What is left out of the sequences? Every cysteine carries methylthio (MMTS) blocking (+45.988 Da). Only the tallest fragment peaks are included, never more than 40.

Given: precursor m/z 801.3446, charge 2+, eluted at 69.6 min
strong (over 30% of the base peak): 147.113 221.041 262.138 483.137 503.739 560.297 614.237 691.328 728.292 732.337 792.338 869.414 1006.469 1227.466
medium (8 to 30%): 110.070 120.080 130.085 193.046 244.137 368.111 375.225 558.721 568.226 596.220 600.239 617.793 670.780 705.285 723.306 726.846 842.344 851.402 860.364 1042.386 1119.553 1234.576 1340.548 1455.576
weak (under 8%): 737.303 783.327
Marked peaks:
147.113  y1 +K
262.138  y2 +D
375.225  y3 +L
869.414  y8
1006.469  y9 +H
503.739  y9++
1119.553  y10 +I
1234.576  y11 +D
617.793  y11++
691.328  y12++ +F
726.846  y13++ +A
221.041  b2 +CA
368.111  b3 +F
483.137  b4 +D
596.220  b5 +I
1042.386  b9
1227.466  b11 +GQ
614.237  b11++
1340.548  b12 +L
670.780  b12++
1455.576  b13 +D
728.292  b13++
130.085  y1-NH3
851.402  y8-H2O
193.046  a2
568.226  a5
792.338  parent-H2O++
110.070  Imm-H
120.080  Imm-F
Sequences that fit:
  CAFDIHHGDGQLDK (99%)
Mods: only the fixed ones | Chemical formula: C67H100N20O22S2 | Theoretical neutral mass: 1600.6762 Da | Organism: Heligmosomoides polygyrus | Precursor neutral mass: 1600.675 Da | Termini: one end was not made by the enzyme

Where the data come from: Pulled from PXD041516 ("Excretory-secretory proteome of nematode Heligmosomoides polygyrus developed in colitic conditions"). The sample originates from Heligmosomoides polygyrus bakeri. L4 larvae collected 6 days post infection, cultured in vitro by sex; excretory-secretory proteins trypsin digested; LC-MS/MS on LTQ Orbitrap Elite (HCD); Mascot search against NCBInr Nematoda. Sample conditions: material: excretory-secretory products; time: L4 stage (6 days post infection). For digestion, trypsin was used. Acquisition was done on LTQ Orbitrap Elite.